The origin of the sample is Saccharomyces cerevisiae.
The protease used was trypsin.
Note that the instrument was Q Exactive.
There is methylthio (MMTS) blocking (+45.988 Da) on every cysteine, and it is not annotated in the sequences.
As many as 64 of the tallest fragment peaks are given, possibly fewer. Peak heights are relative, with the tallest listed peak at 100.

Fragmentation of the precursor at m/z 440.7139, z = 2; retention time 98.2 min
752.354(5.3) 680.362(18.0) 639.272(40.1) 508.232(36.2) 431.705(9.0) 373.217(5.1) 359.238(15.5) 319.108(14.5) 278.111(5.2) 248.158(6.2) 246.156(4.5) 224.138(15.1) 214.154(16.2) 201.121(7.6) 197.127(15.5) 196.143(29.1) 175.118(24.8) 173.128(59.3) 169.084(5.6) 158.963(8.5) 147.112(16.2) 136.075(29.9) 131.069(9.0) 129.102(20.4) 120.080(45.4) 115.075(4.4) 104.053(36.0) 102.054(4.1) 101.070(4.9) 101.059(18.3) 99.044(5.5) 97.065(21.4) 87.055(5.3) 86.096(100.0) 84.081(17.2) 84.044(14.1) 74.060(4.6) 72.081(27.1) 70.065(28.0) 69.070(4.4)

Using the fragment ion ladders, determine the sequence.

The precursor at m/z 440.7139, charge 2+, has a neutral mass of 879.413 Da.

We read the y series from the C-terminus, starting from water plus a proton (19.018):
y1 175.118: +156.100 = R
y2 246.156: +71.038 = A
y3 359.238: +113.082 = L/I
y4 508.232: +148.994 = C(+45.99)
y5 639.272: +131.040 = M
y6 752.354: +113.082 = L/I
Step from the final y ion to the whole peptide (MH+): 128.07 = Q

The peptide QLMCLAR is the match, with a theoretical mass of 879.413 Da. The ladders do not distinguish L from I.

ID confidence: 99%
Ion assignments: imm(Q-NH3) 84.044; imm(L/I) 86.096; a1 101.070; imm(M) 104.053; y1 175.118; a2 214.154; b2-H2O 224.138; y2 246.156; y3 359.238; prec-H2O^2 431.705; y4 508.232; y5 639.272; y6 752.354